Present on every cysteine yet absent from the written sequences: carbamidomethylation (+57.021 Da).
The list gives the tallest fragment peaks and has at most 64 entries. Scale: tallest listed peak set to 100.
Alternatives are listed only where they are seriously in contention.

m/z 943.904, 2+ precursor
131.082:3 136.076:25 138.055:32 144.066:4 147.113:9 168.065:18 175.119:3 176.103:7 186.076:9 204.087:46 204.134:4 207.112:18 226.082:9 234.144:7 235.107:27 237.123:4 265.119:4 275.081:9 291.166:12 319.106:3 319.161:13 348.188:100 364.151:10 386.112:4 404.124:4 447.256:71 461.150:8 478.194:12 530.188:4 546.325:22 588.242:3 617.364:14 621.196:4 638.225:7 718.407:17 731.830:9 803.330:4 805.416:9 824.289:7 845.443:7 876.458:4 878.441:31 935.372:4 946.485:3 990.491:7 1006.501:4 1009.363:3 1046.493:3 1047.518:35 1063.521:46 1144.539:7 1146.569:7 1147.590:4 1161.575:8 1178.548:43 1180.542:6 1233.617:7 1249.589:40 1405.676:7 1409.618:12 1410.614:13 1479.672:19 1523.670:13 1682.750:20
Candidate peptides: {"YAENCADGQCTAVVGGSK": 0.99}
Modifications: only the fixed ones
Elemental formula: C75H119N23O30S2
Calculated monoisotopic mass: 1885.7935 Da
Matched intensity: 63%
Observed mass: 1885.793 Da
Residues the ladder does not order: Y1-A2
Fragment annotation: y4 348.188, y5 447.256, y11 1063.521, y12 1178.548, y13 1249.589, y9 878.441, b2 235.107, imm Y 136.076, y6 546.325, a2 207.112, y8 718.407, y7 617.364, y14 M+1 1410.614, y15 1523.670, b4 478.194, y14 1409.618, y3 291.166, b3 364.151, y1 147.113, int NC 275.081, b7 824.289, b5 638.225, y2 234.144, b5-NH3 621.196, int ENC-H2O 386.112, int ENC 404.124, y10 1006.501, y11-NH3 1046.493, b9 1009.363

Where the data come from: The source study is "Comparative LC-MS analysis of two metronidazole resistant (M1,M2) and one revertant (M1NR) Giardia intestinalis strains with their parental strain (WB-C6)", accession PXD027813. The material is from Giardia lamblia ATCC 50803. The sample: material: trophozoite cells; medium: TYI-S-33; strain: WB-C6; genotype: parental, metronidazole sensitive. The digest was prepared with trypsin. Note that the data were acquired on Q Exactive Plus with HCD fragmentation.